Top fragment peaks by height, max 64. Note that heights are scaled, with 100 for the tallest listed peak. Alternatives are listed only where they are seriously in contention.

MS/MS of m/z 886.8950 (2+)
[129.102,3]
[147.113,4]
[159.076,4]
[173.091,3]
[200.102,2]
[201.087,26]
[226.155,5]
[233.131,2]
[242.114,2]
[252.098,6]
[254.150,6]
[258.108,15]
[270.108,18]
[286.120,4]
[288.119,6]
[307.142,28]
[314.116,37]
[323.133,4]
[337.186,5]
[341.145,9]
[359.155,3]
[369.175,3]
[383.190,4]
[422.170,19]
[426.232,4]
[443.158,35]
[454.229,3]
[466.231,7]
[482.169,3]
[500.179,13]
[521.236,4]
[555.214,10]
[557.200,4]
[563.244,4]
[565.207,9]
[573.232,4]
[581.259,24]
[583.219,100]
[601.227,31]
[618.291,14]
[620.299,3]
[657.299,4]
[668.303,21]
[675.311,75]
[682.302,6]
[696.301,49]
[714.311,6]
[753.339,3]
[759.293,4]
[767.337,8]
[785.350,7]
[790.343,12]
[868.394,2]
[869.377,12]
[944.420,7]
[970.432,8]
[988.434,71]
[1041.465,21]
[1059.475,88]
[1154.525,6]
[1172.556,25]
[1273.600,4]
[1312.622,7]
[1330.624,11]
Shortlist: {"C[+39.9949]VAEGTIATPDGPVDC[+57.0215]K": 0.70}
Precursor neutral mass: 1771.775 Da
Explained peaks: 129.102 -> y1-H2O, 147.113 -> y1, 159.076 -> int GT, 173.091 -> int AT, 201.087 -> int AE, 254.150 -> int GPV, 258.108 -> int AEG, 270.108 -> int PDG, 286.120 -> a3, 288.119 -> int EGT, 307.142 -> y2, 314.116 -> b3, 359.155 -> int AEGT, 369.175 -> int DGPV, 422.170 -> y3, 443.158 -> b4, 466.231 -> int PDGPV, 482.169 -> b5-H2O, 500.179 -> b5, 521.236 -> y4, 573.232 -> a6, 581.259 -> int PDGPVD, 583.219 -> b6-H2O, 601.227 -> b6, 618.291 -> y5, 657.299 -> y6-H2O, 675.311 -> y6, 696.301 -> b7-H2O, 714.311 -> b7, 767.337 -> b8-H2O, 785.350 -> b8, 790.343 -> y7, 869.377 -> y8-H2O, 970.432 -> y9-H2O, 988.434 -> y9, 1041.465 -> y10-H2O, 1059.475 -> y10, 1172.556 -> y11, 1273.600 -> y12, 1312.622 -> y13-H2O, 1330.624 -> y13

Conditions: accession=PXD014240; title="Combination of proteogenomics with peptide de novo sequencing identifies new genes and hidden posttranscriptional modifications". Sample: Sordaria macrospora. Experimental condition: strain: R19027 (wild type); genotype: wild type; genome: PRJNA391581; material: mycelium; time: 7 days; medium: BMM liquid medium; method: trypsin digestion, pH 8. Digestion was done with trypsin.